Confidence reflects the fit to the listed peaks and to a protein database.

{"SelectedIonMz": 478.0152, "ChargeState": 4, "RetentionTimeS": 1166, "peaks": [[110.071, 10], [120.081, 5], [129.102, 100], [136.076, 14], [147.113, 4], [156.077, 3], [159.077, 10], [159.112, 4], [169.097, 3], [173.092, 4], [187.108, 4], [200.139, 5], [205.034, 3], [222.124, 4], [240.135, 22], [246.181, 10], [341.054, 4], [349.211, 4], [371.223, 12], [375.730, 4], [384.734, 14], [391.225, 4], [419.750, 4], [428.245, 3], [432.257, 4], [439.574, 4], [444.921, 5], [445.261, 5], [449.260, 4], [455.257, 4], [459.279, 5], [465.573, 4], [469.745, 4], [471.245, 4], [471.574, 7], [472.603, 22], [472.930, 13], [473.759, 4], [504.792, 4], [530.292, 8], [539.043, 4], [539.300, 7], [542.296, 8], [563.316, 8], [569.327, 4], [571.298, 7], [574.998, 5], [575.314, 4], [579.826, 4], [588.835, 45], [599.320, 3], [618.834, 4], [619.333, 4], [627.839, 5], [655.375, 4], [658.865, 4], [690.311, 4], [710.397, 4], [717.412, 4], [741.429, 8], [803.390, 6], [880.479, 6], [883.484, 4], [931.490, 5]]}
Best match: DAKLNLENKDYKKTTK
Match probability: 0.99
Competing matches: -
PTMs: none
Explained intensity: 41%
Cleavages seen: 10 of 15
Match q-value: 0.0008
Protein's organism: Homo sapiens
Precursor neutral mass: 1908.032 Da
Order taken from the database: K3-L4, N8-K9, Y11-K13
Fragment assignments:
- y1, 147.113
- y3, 349.211
- y6(2+), 384.734
- y7, 883.484
- y9(2+), 563.316
- y10(2+), 627.839
- y14(3+), 574.998
- y15(4+), 449.260
- b4, 428.245
- b5, 542.296
- b6, 655.375
- b10(2+), 571.298
- y1-H2O, 129.102
- y6-H2O(2+), 375.730
- y10-H2O(2+), 618.834
- y10-NH3(2+), 619.333
- a2, 159.077
- prec-NH3(4+), 473.759
- imm. Y, 136.076

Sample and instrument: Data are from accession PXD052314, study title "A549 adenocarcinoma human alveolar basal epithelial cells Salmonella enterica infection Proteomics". Species listed for the study: Escherichia coli and Homo sapiens. Recorded for this sample: strain: A549; material: cells. No protease was used to prepare these peptides. Fragmentation was carried out by HCD, with Orbitrap Exploris 480 as the instrument.